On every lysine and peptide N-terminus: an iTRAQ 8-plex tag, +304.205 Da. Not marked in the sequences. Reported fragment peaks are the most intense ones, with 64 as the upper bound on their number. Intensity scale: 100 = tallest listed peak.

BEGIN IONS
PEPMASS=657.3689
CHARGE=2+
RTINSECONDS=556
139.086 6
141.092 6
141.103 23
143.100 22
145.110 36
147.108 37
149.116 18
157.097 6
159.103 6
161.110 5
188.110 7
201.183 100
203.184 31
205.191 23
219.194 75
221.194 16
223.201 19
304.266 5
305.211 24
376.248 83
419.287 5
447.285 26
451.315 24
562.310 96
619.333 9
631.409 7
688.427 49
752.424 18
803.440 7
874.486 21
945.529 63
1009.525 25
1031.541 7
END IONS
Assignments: {"whole tag": 305.211, "b1": 376.248, "a2": 419.287, "b2": 447.285, "y1": 451.315, "b3": 562.310, "b4": 619.333, "y3-CH4SO": 631.409, "y4-CH4SO": 688.427, "y4": 752.424, "y6-CH4SO": 874.486}
Rank 1: AADGPM[Oxidation]K
Match confidence: 99%
Could also be: -
Elemental formula: C42[13C]14H96N14[15N]2O17S; Calculated monoisotopic mass: 1312.7270 Da; Share of listed intensity explained: 40%; Bond coverage: 5 of 6; Neutral mass: 1312.723 Da; Order not fixed by the main ion series: P5-M6

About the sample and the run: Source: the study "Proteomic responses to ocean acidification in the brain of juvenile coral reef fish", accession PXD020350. Derived from Acanthochromis polyacanthus. Conditions of this sample: material: whole brain; time: juvenile, 5 weeks old; extract: protein, tryptic peptides, SCX fractionated; mixed channels: control and elevated CO2 (short-term, long-term, inter-generational) for sensitive and tolerant parental phenotypes. Digestion: trypsin. Spectra from Q Exactive HF.